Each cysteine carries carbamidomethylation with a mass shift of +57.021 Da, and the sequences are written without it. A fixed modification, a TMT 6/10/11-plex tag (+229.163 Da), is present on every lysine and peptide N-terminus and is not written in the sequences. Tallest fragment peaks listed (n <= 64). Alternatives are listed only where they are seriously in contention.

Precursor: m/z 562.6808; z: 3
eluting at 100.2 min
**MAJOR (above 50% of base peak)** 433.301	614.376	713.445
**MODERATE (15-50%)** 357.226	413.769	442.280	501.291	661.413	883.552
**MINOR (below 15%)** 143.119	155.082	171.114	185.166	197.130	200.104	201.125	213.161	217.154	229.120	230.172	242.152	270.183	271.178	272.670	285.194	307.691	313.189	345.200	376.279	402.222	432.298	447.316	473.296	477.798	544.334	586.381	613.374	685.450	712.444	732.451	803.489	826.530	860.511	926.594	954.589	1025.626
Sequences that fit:
1. DGVLVLGAAVEGK (99%)
PTMs: only the fixed ones
Chemical formula: C70[13C]8H134N16[15N]2O22
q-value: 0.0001
Protein: Alanine--tRNA ligase (alaS, Q24UT2)
Protein's organism: Desulfitobacterium hafniense
Neutral mass: 1685.021 Da
Order not shown by the fragments: V10-E11
Fragment ions: 376.279: y1, 433.301: y2, 217.154: y2^2, 661.413: y4, 732.451: y5, 803.489: y6, 860.511: y7, 345.200: b1, 402.222: b2, 501.291: b3, 614.376: b4, 713.445: b5, 826.530: b6, 883.552: b7, 954.589: b8, 1025.626: b9, 544.334: y3-H2O, 272.670: y3-H2O^2, 473.296: a3, 586.381: a4, 685.450: a5, 926.594: a8, 143.119: int LG-CO, 171.114: int LG, 185.166: int VL-CO, 200.104: int GAA, 201.125: int VE-CO, 213.161: int VL, 229.120: int VE, 242.152: int LGA, 270.183: int GVL, 313.189: int LGAA, 230.172: whole tag

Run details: Species sampled: Desulfitobacterium hafniense DCB-2. Digestion of the proteins employed trypsin. These are HCD spectra acquired on Orbitrap Fusion Lumos.